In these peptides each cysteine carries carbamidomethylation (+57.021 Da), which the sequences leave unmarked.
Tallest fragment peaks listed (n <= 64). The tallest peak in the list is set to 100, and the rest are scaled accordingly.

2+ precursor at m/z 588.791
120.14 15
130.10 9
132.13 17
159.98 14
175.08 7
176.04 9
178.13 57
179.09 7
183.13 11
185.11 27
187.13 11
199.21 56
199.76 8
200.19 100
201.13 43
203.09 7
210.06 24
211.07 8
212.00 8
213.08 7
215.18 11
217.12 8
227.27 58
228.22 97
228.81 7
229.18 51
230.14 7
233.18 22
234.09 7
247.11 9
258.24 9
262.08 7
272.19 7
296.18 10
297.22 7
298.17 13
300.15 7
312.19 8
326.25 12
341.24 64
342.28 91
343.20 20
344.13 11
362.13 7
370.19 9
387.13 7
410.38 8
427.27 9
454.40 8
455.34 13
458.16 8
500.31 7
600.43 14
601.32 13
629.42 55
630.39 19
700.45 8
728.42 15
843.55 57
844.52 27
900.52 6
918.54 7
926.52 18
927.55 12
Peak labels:
132.13	y1 +L
233.18	y2 +T
272.19	b2 +DR
387.13	b3 +D
500.31	b4 +L
629.42	b5 +E
728.42	b6 +V
843.55	b7 +D
215.18	y2-H2O
370.19	b3-NH3
926.52	b8-H2O
700.45	a6
630.39	b5 iso1
844.52	b7 iso1
927.55	b8-H2O iso1
Sequence: DRDLEVDTTL
Confidence: high, 90%
Calculated mass: 1175.5670 Da
Matched intensity: 22%
Bond coverage: 8 of 9
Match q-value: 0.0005
Measured neutral mass: 1175.567 Da
Residues the ladder does not order: D1-R2

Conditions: Proteolytic enzyme: trypsin. These are HCD spectra. Fragment tolerance: 0.5 m/z.